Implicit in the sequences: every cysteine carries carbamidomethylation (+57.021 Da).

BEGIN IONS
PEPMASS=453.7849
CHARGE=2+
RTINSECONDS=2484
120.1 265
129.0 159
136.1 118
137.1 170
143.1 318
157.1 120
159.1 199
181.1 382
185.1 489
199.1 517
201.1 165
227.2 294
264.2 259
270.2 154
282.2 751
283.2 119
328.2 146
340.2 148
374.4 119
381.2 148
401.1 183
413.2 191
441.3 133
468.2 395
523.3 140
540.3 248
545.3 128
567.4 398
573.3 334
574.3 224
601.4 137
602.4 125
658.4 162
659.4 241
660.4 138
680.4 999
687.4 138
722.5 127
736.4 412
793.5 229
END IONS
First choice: ILLVGEPR(+10.01) (confidence 99%)
Modified residues: a heavy SILAC label on R8; Elemental formula: C35[13C]6H73N7[15N]4O11; Calculated mass: 905.5574 Da; Precursor mass error: -2.3 ppm; Backbone bonds with an ion: 6 of 7; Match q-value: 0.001; Source protein: Mitochondrial Rho GTPase 1 (RHOT1, Q8IXI2); Location: 7-14; Taxon: Homo sapiens; Measured neutral mass: 905.555 Da; Residues the ladder does not order: G5-E6
Peak assignments: 185.1 [y1] | 282.2 [y2] | 468.2 [y4] | 567.4 [y5] | 680.4 [y6] | 793.5 [y7] | 227.2 [b2] | 340.2 [b3] | 722.5 [b7] | 264.2 [y2-H2O] | 199.1 [a2]

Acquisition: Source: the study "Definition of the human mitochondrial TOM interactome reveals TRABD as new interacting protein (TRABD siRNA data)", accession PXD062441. Biological source: Homo sapiens. SILAC-labelled HEK293 Flp-In T-REx cells, siRNA knockdown for 72 h, equal lysate amounts mixed, urea lysis, reduction/alkylation, tryptic in-solution digestion; Vanquish Neo UHPLC coupled to Orbitrap Ascend Tribrid. Conditions of this sample: strain: HEK293 Flp-In T-REx; material: whole cell lysate; medium: SILAC DMEM high glucose with 10% dialyzed FBS; time: 72 h after siRNA transfection; silac mix: TRABD siRNA versus non-targeting siRNA. The digestion used trypsin. The fragmentation method was HCD, and the measurements were made on Orbitrap Ascend. Expect fragment mass errors of up to 0.5 m/z.